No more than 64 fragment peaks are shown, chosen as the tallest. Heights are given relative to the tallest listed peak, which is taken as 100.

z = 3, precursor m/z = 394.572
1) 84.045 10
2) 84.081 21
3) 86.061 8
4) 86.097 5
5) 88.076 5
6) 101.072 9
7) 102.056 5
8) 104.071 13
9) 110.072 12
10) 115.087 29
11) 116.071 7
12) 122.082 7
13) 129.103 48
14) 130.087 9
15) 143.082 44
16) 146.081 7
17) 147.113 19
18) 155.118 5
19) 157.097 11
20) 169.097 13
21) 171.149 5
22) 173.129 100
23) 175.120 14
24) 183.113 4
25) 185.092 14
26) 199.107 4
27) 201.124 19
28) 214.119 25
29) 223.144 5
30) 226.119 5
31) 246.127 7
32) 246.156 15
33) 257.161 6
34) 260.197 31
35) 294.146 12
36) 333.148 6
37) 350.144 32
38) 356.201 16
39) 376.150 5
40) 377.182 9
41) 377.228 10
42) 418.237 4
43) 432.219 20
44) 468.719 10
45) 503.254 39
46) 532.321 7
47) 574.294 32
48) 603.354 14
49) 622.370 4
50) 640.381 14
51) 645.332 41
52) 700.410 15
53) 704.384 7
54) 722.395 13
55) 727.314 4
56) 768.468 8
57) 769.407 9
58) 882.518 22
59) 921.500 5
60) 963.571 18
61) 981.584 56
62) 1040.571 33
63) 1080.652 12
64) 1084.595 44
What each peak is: y1+ 147.113, y2+ 260.197, y5+ 640.381, y6+ 768.468, y7+ 882.518, y8+ 981.584, y9+ 1080.652, b2+ 201.124, y1-H2O+ 129.103, y1-NH3+ 130.087, y5-H2O+ 622.370, y8-H2O+ 963.571, y9-NH3++ 532.321, b2-H2O+ 183.113, a2+ 173.129, immonium K-NH3 84.081, immonium L/I 86.097, immonium H 110.072
Shortlist: {"TVVNKHKDLK": 0.99}
Molecular formula: C52H92N16O15
Calculated monoisotopic mass: 1180.6928 Da
Intensity explained: 39%
Backbone bonds with an ion: 7 of 9
Protein match: Calpain-3 (CAPN3, P20807)
Location: 679-688
Observed mass: 1180.694 Da

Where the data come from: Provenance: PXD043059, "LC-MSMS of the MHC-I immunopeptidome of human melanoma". Organism: Homo sapiens. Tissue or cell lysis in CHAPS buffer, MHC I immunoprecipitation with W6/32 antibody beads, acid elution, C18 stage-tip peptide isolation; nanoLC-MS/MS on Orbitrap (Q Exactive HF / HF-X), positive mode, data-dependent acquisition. Sample details: extract: MHC class I immunoprecipitated peptides. Which protease was used? None; the peptides were measured undigested.